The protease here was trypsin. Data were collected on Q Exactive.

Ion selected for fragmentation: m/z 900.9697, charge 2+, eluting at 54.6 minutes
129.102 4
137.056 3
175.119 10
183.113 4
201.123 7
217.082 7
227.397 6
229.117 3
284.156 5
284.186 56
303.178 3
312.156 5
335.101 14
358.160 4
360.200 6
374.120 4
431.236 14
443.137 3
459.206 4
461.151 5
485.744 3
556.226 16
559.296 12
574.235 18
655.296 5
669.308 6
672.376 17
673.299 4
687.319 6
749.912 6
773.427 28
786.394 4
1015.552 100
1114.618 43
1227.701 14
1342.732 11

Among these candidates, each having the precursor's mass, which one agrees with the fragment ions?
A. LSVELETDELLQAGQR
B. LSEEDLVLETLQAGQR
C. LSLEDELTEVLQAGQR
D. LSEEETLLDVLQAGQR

B. Match counts for b and y ions: 7 for A, 16 for B, 9 for C and 9 for D.

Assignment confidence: 99%
Annotated peaks:
175.119 → y1
183.113 → b2-H2O
201.123 → b2
217.082 → internal-SE
229.117 → internal-DL
303.178 → y2
312.156 → b3-H2O
358.160 → internal-EDL
360.200 → y3
374.120 → internal-EED
431.236 → y4
459.206 → b4
461.151 → internal-SEED
556.226 → b5-H2O
559.296 → y5
574.235 → b5
669.308 → b6-H2O
672.376 → y6
687.319 → b6
773.427 → y7
786.394 → b7
1015.552 → y9
1114.618 → y10
1227.701 → y11
1342.732 → y12